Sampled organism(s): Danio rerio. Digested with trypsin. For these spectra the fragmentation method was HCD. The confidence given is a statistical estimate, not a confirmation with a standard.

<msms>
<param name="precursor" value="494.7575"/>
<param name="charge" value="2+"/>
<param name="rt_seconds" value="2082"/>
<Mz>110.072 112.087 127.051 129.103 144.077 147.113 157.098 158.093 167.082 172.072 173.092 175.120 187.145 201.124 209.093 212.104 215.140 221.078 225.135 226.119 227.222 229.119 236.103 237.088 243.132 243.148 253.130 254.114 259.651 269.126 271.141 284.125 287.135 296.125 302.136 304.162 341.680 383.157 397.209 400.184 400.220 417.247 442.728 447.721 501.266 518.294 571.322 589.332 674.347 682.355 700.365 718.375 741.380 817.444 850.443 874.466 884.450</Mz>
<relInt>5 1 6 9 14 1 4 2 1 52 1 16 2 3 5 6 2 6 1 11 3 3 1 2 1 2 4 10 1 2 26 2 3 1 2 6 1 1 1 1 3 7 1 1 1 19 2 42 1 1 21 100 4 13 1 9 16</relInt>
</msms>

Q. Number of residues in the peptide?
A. Residue count: 9.

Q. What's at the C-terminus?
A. R (arginine).

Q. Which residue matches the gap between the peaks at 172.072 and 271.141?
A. A gap of 99.069 fits valine (V), residue mass 99.068.

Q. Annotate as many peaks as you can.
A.
| m/z | ion |
|---|---|
| 112.087 | imm. R-17 |
| 129.103 | internal GV-28 |
| 144.077 | a2 |
| 157.098 | internal GV |
| 158.093 | y1-17 |
| 172.072 | b2 |
| 173.092 | internal AT |
| 175.120 | y1 |
| 187.145 | internal TL-28 |
| 201.124 | internal VE-28 |
| 215.140 | internal TL |
| 229.119 | internal VE |
| 243.148 | a3 |
| 253.130 | b3-18 |
| 254.114 | b3-17 |
| 259.651 | y4^2 |
| 271.141 | b3 |
| 284.125 | internal EAT-18 |
| 287.135 | y2-17 |
| 302.136 | internal EAT |
| 304.162 | y2 |
| 383.157 | b4-17 |
| 400.184 | b4 |
| 400.220 | y3-17 |
| 417.247 | y3 |
| 501.266 | y4-17 |
| 518.294 | y4 |
| 571.322 | y5-18 |
| 589.332 | y5 |
| 700.365 | y6-18 |
| 718.375 | y6 |
| 817.444 | y7 |
| 874.466 | y8 |

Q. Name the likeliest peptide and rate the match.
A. NGVEATLER (confidence 0.99)